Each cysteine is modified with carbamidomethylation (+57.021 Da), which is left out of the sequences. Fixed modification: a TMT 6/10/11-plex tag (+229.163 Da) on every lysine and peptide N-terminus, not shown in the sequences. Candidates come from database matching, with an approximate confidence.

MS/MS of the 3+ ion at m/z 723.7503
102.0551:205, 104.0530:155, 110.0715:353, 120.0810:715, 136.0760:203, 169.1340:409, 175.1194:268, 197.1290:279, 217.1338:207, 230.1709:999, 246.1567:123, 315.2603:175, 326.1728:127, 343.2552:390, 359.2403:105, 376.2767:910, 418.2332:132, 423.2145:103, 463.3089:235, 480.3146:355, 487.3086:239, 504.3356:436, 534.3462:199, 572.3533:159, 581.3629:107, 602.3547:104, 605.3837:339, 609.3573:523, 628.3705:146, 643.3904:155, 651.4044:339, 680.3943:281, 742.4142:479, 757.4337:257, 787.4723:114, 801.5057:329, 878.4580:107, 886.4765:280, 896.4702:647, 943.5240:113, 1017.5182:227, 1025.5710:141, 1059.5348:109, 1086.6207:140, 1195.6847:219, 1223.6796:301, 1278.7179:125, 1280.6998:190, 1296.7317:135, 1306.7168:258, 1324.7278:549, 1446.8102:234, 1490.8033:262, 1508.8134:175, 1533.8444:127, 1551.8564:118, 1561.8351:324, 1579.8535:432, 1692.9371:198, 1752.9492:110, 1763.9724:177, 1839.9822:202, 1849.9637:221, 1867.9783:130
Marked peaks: 376.2767: y1 +K; 463.3089: y2 +S; 534.3462: y3 +A; 605.3837: y4 +A; 801.5057: y6 +PV; 418.2332: b2 +MG; 628.3705: b4 +PL; 742.4142: b5 +N; 1296.7317: y11-18; 1025.5710: b8-18; 102.0551: imm. E; 104.0530: imm. M; 230.1709: whole tag
Putative peptide: MGPLNISTPVEPVAASK
Match probability: 99%
Alternatives: nothing close
Mods: only the fixed ones | Theoretical neutral mass: 2168.2281 Da | Matched intensity: 26% | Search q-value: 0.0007 | Protein: Ubiquitin carboxyl-terminal hydrolase 8 (USP8, P40818) | Protein positions: 372-388 | Species: Homo sapiens | Observed mass: 2168.229 Da | Order not shown by the fragments: M1-G2, P3-L4, I6-E11, P12-V13

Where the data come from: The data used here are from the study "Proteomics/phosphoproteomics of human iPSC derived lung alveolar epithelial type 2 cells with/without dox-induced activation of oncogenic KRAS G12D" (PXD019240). The origin of the sample is Homo sapiens. Experimental condition: strain: iPSC line with NKX2-1 GFP and SFTPC tdTomato reporters; material: iPSC-derived alveolar epithelial type 2 cells; genotype: doxycycline-inducible KRAS G12D in AAVS1; extract: whole proteome; tmt mix: doxycycline vs vehicle. Proteolysis: trypsin. Data were collected on Q Exactive HF-X. Fragment m/z values are singly charged equivalents where a charge could be assigned, and as recorded otherwise.